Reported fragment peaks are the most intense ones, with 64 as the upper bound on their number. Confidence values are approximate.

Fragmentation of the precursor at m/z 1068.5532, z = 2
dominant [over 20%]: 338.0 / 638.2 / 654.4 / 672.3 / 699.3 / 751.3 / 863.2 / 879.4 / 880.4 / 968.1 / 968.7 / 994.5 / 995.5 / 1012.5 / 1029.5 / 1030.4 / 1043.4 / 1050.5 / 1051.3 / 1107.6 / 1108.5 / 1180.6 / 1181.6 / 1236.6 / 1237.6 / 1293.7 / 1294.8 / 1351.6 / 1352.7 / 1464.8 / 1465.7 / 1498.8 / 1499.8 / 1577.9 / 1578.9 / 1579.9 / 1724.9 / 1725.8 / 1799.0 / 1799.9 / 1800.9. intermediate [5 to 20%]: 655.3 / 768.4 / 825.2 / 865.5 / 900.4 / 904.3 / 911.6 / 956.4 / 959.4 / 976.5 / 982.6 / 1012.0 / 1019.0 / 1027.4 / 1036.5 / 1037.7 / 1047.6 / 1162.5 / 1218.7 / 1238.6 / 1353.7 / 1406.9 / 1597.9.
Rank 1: SNPLFLLDEIDKLGQDYR (99%)
Modifications: none | Formula: C96H150N24O31 | Monoisotopic mass: 2135.0899 Da | Precursor error: +0.9 ppm | Explained intensity: 68% | Bonds covered: 12 of 17 | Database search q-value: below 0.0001 | Order not shown by the fragments: S1-N2, P3-L4, G14-D16, Y17-R18
Assignments: y16²⁺ at 968.1 | y7 at 879.4 | y11 at 1351.6 | y10 at 1236.6 | b16 at 1799.0 | b16 M+1 at 1799.9 | y8 at 994.5 | y2 at 338.0 | y12 M+1 at 1465.7 | y11 M+1 at 1352.7 | y12 at 1464.8 | b13 at 1498.8 | y5 at 638.2 | y7 M+1 at 880.4 | y6 at 751.3 | y13 at 1577.9 | y14²⁺ at 863.2 | y10 M+1 at 1237.6 | y9 at 1107.6 | y13 M+1 at 1578.9 | y8 M+1 at 995.5 | b9 at 1029.5 | b9-NH3 at 1012.5 | y9 M+1 at 1108.5 | b13 M+1 at 1499.8 | y14 at 1724.9 | b6 at 672.3 | b6-H2O at 654.4 | y14 M+1 at 1725.8 | b7-NH3 at 768.4 | y8-H2O at 976.5 | b8 at 900.4

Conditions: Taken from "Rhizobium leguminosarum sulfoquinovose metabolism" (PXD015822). The sample was taken from Rhizobium cf. leguminosarum. Digested with trypsin. The measurements used LTQ Orbitrap Elite as the mass spectrometer and CID for fragmentation. Low-resolution MS/MS; allow 0.5 m/z on fragment masses.